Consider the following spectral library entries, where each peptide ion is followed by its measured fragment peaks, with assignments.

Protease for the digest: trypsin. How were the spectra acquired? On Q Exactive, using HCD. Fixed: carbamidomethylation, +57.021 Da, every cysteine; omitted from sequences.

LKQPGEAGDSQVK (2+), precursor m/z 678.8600
96.820 (4)
101.071 (2) imm. Q
109.711 (2)
109.720 (5)
109.831 (2)
129.066 (1) internal-AG
129.102 (42) y1-H2O
130.086 (2) y1-NH3
141.101 (1)
147.112 (7) y1
169.097 (4)
175.119 (2)
187.071 (5) internal-GE
195.112 (1)
197.164 (2)
204.134 (1)
205.097 (2)
209.091 (2)
212.139 (1)
222.123 (5)
224.176 (3) b2-H2O
225.159 (2) b2-NH3
232.140 (4)
240.134 (2)
242.186 (41) b2
246.181 (3) y2
256.129 (2)
257.161 (1) internal-KQ
258.108 (2) internal-GEA
267.145 (2)
268.166 (2)
272.172 (2)
285.155 (12)
300.156 (1)
335.207 (1)
352.234 (9) b3-H2O
353.214 (2) b3-NH3
370.210 (1)
370.244 (62) b3
374.239 (1) y3
382.210 (1) b8-H2O++
395.156 (3)
461.271 (11) y4
466.192 (2)
494.239 (4) y10++
527.208 (3) internal-PGEAGD
544.782 (11)
549.264 (24) y11-H2O++
558.268 (6) y11++
573.283 (2)
576.300 (1) y5
594.318 (1)
622.315 (8) y12++
633.319 (10) y6
635.339 (1)
636.311 (3)
653.366 (1) b6
660.346 (3)
661.329 (3)
662.292 (1)
669.347 (3)
669.849 (4) prec-H2O++
670.349 (8) prec-NH3++
675.336 (2)
704.356 (11) y7
742.301 (2)
833.403 (1) y8
841.368 (4)
890.419 (5) y9
896.444 (2) b9
952.410 (1)
969.456 (3) y10-H2O
987.304 (1)
987.472 (100) y10
1088.558 (6)
1097.523 (3) y11-H2O
1098.505 (14) y11-NH3
1111.530 (1) b11
1115.531 (8) y11
1210.612 (1) b12
Confidence in the match: secure

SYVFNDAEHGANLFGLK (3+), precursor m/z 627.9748
130.086 (8) y1-NH3
136.076 (45) imm. Y
143.118 (20)
147.113 (14) y1
157.133 (8)
169.133 (25)
171.113 (6)
173.128 (9)
175.119 (22)
178.086 (8)
183.149 (8)
185.128 (6)
185.165 (6)
197.128 (8)
199.180 (6)
200.139 (5)
201.123 (9)
211.144 (9)
213.087 (15)
213.159 (5)
215.139 (7)
217.136 (7)
219.149 (7)
223.107 (100) a2
227.175 (5)
235.143 (10)
242.149 (5)
243.132 (7)
245.075 (5)
249.159 (14)
251.102 (35) b2
256.202 (6)
258.125 (6)
260.196 (6) y2
290.146 (9)
304.160 (14)
312.155 (13)
314.135 (5)
317.218 (8) y3
326.171 (9)
350.171 (6) b3
371.206 (5)
373.220 (9) y7-NH3++
400.210 (6)
411.226 (6)
414.205 (17)
414.707 (19)
425.238 (6)
463.231 (5)
478.769 (6) y9++
499.779 (8)
518.257 (7)
531.288 (6)
536.286 (6)
543.298 (5)
545.270 (8)
570.819 (8)
571.320 (9)
573.326 (26)
631.342 (14)
636.327 (6) y12++
645.326 (7)
658.360 (5)
693.342 (19) y13++
699.342 (9)
714.380 (5)
716.372 (5)
717.379 (5)
730.411 (16)
743.430 (20)
758.360 (6) y14-NH3++
759.365 (7)
766.878 (47) y14++
771.438 (6)
773.373 (5)
799.404 (5)
802.382 (13)
802.882 (22)
809.398 (11)
816.412 (31) y15++
819.475 (13) y8
827.403 (31)
828.405 (37)
829.470 (12)
830.498 (7)
856.513 (20)
857.517 (21)
858.533 (8)
859.414 (6)
884.512 (6)
886.475 (7)
928.553 (5)
956.540 (14)
998.552 (9)
999.557 (13)
1013.544 (9)
1024.530 (6)
1043.573 (9)
1053.646 (5)
1085.573 (5) y10
Confidence in the match: secure